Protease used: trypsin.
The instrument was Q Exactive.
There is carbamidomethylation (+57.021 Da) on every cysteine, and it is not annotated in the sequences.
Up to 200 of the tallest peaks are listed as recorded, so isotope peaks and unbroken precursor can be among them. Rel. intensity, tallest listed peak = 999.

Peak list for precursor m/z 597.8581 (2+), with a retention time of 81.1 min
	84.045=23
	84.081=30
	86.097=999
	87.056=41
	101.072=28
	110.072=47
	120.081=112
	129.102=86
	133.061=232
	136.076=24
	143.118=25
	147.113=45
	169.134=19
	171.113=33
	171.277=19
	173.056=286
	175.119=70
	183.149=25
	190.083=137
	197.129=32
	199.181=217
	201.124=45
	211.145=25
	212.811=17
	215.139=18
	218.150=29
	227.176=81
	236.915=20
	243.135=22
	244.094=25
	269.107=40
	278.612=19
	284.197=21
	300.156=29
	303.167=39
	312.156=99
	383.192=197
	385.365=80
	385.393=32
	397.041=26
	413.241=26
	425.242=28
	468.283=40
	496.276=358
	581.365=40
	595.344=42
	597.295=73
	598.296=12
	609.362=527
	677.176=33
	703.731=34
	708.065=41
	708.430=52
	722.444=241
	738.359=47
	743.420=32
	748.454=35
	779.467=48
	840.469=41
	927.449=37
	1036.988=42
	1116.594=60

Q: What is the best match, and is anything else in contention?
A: IPVDAIIVALGN
P(correct): 0.99

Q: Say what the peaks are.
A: Imm-L/I (86.097), Imm-N (87.056), y1 (133.061), int(VA-CO) (143.118), int(PV-CO) (169.134), int(VA) (171.113), y2-NH3 (173.056), a2 (183.149), y2 (190.083), int(PV) (197.129), int(II-CO) (199.181), b2 (211.145), int(II) (227.176), int(IVA) (284.197), int(DAI) (300.156), y3 (303.167), int(PVD) (312.156), int(PVDA) (383.192), int(DAII) (413.241), b4 (425.242), a5 (468.283), b5 (496.276), a6 (581.365), b6 (609.362), b7 (722.444)

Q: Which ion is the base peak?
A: The ion at m/z 86.097 is Imm-L/I, corresponding to the immonium ion of leucine or isoleucine.